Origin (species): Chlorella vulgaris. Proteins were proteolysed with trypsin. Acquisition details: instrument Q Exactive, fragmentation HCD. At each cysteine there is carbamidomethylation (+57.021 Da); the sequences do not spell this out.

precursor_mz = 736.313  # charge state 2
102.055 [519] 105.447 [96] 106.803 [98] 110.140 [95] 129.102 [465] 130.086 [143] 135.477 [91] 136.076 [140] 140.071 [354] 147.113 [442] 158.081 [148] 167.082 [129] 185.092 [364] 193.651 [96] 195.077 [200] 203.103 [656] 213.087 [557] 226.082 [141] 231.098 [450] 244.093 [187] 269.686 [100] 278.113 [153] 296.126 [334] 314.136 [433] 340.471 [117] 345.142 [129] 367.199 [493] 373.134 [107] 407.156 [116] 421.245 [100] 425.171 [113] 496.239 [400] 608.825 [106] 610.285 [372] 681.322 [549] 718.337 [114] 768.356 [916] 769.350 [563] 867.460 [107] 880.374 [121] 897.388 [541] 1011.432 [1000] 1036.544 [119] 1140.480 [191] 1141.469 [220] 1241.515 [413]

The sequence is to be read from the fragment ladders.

For the precursor at m/z 736.313 in charge state 2+, the neutral mass is 1470.611 Da.

The y series goes from the C-terminus, and its starting value is water plus a proton (19.018):
y1 147.113: +128.095 = K
y3 367.199: +220.086 = possibly G + Y (order not shown)
y4 496.239: +129.040 = E
y5 610.285: +114.046 = N
y6 681.322: +71.037 = A
y7 768.356: +87.034 = S
y8 897.388: +129.032 = E
y9 1011.432: +114.044 = N
y10 1140.480: +129.048 = E
y11 1241.515: +101.035 = T
What remains between the final y ion and the whole peptide (MH+)? 230.10 = possibly E + T, or M + V (order not shown)

That gives <gap 230.10>TENESANE<gap 220.086>K; these steps do not settle the rest.

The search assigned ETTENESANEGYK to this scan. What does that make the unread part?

Gap 230.10 -> ET (230.090)
Gap 220.086 -> GY (220.085)
The peptide's calculated mass is 1470.611 Da.

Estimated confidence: 0.99
Identified fragments: 102.055 a_1; 129.102 y_1-H2O; 130.086 y_1-NH3; 136.076 immonium Y; 147.113 y_1; 203.103 a_2; 213.087 b_2-H2O; 226.082 int(EN-H2O); 231.098 b_2; 244.093 int(EN); 314.136 b_3-H2O; 345.142 int(TEN); 367.199 y_3; 373.134 int(ENE); 496.239 y_4; 610.285 y_5; 681.322 y_6; 768.356 y_7; 880.374 y_8-NH3; 897.388 y_8; 1011.432 y_9; 1140.480 y_10; 1241.515 y_11